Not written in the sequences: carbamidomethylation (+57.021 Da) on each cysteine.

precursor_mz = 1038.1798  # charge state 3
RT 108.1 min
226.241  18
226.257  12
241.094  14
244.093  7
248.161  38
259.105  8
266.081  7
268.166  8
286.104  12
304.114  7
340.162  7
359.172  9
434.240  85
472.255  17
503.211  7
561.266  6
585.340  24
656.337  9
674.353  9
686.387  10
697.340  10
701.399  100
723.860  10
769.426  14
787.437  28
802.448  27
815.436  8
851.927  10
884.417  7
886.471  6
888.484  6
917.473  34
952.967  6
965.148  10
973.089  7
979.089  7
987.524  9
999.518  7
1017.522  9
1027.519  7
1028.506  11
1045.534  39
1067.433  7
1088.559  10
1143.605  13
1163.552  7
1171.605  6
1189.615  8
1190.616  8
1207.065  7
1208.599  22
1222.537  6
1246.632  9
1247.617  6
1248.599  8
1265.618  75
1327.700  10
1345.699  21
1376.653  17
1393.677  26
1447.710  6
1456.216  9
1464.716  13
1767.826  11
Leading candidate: TTPGGFLITEATGVSDTAQGYQDTPGIWTK (prob. 99%)
Monoisotopic mass: 3111.5037 Da
Mass error: +4.5 ppm
Matched intensity: 80%
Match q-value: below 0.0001
Source protein: 12-oxophytodienoate reductase 1 (OPR1, Q8LAH7)
Taxon: Arabidopsis thaliana
Observed mass: 3111.518 Da
Residues the ladder does not order: T1-F6, S15-T17, P25-I27, T29-K30
Peak identities:
226.241  18 (?)
226.257  12 (?)
241.094  14 (?)
244.093  7 (int(QD))
248.161  38 (y2)
259.105  8 (?)
266.081  7 (?)
268.166  8 (int(PGI))
286.104  12 (int(SDT-18))
304.114  7 (int(SDT))
340.162  7 (?)
359.172  9 (int(PGGF))
434.240  85 (y3)
472.255  17 (int(PGGFL))
503.211  7 (?)
561.266  6 (b6)
585.340  24 (int(PGGFLI))
656.337  9 (b7-18)
674.353  9 (b7)
686.387  10 (?)
697.340  10 (y12^2)
701.399  100 (y6)
723.860  10 (y13-18^2)
769.426  14 (b8-18)
787.437  28 (b8)
802.448  27 (y7)
815.436  8 (?)
851.927  10 (?)
884.417  7 (y16^2)
886.471  6 (?)
888.484  6 (b9)
917.473  34 (y8)
952.967  6 (?)
965.148  10 (?)
973.089  7 (?)
979.089  7 (?)
987.524  9 (?)
999.518  7 (b10-18)
1017.522  9 (b10)
1027.519  7 (y9-18)
1028.506  11 (y9-17)
1045.534  39 (y9)
1067.433  7 (?)
1088.559  10 (b11)
1143.605  13 (?)
1163.552  7 (y22^2)
1171.605  6 (b12-18)
1189.615  8 (b12)
1190.616  8 (b12 isotope)
1207.065  7 (?)
1208.599  22 (y10)
1222.537  6 (?)
1246.632  9 (b13)
1247.617  6 (y11-18)
1248.599  8 (y11-17)
1265.618  75 (y11)
1327.700  10 (b14-18)
1345.699  21 (b14)
1376.653  17 (y12-17)
1393.677  26 (y12)
1447.710  6 (?)
1456.216  9 (?)
1464.716  13 (y13)
1767.826  11 (y16)

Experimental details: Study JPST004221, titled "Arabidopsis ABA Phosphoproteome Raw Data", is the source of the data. organism=Arabidopsis thaliana. Sample details: strain: Col-0; genotype: wild type; material: shoot; treatment: abscisic acid (ABA); dose: 50 µM; time: 90 min; extract: phosphopeptide enrichment (HAMMOC). Proteins were subjected to digestion with trypsin. Instrument: Q Exactive (fragmentation by HCD).